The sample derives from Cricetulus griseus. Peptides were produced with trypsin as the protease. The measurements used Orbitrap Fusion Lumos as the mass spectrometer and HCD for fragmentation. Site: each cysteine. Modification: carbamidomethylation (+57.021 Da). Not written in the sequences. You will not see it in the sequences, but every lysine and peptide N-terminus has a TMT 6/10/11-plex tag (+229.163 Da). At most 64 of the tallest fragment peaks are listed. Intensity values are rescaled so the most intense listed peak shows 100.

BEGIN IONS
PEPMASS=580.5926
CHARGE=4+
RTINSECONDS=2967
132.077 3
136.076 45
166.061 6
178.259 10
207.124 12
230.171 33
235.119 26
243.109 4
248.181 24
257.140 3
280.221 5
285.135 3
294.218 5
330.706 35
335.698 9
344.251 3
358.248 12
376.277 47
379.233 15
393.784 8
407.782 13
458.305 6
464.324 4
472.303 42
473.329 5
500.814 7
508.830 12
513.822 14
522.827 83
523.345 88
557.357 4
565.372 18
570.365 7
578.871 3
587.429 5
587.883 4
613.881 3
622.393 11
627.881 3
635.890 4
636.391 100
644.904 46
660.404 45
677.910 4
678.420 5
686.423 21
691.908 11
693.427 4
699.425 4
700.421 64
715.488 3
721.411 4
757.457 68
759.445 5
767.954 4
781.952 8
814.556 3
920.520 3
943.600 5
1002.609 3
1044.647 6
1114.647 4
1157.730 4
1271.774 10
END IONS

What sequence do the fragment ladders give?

Taking the precursor at m/z 580.5926 with its charge of 4+, we get a neutral mass of 2318.341 Da.

y series, C-terminal residue first, counted from water plus a proton (19.018):
y1 376.277: +357.259 = K(+229.16)
y2 523.345: +147.068 = F
y3 660.404: +137.059 = H
y4 757.457: +97.053 = P
y5 920.520: +163.063 = Y
Delta mass, final y ion to intact peptide (MH+): 1398.83 = a gap, left open

For the b series, read from the N-terminus and start from a proton (1.007):
b1 587.429: +586.422 = K(+229.16) with the terminal +229.16
b2 715.488: +128.059 = Q
b3 814.556: +99.068 = V
b4 943.600: +129.044 = E
b5 1044.647: +101.047 = T
b6 1157.730: +113.083 = L/I
b7 1271.774: +114.044 = N

Given the precursor mass, the b ion at 1271.774 and the y ion at 920.520 break bonds that are 128.06 apart: Q

The assignment is KQVETLNQYPHFK, and calculation gives its mass as 2318.336 Da. Note that the steps do not separate L from I.

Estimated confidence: 0.99
Peaks accounted for: Y immonium at 136.076; internal PH-CO at 207.124; intact tag at 230.171; internal PH at 235.119; internal NQ at 243.109; internal HF-CO at 257.140; internal HF at 285.135; b_1++ at 294.218; y_3++ at 330.706; b_2++ at 358.248; y_1 at 376.277; y_4++ at 379.233; b_3++ at 407.782; b_4++ at 472.303; b_5-H2O++ at 513.822; b_5++ at 522.827; y_2 at 523.345; b_6-H2O++ at 570.365; b_1 at 587.429; b_7-NH3++ at 627.881; b_7++ at 636.391; y_3 at 660.404; b_8-NH3++ at 691.908; b_8++ at 700.421; b_2 at 715.488; y_4 at 757.457; b_9++ at 781.952; b_3 at 814.556; y_5 at 920.520; b_4 at 943.600; b_5 at 1044.647; b_6 at 1157.730; b_7 at 1271.774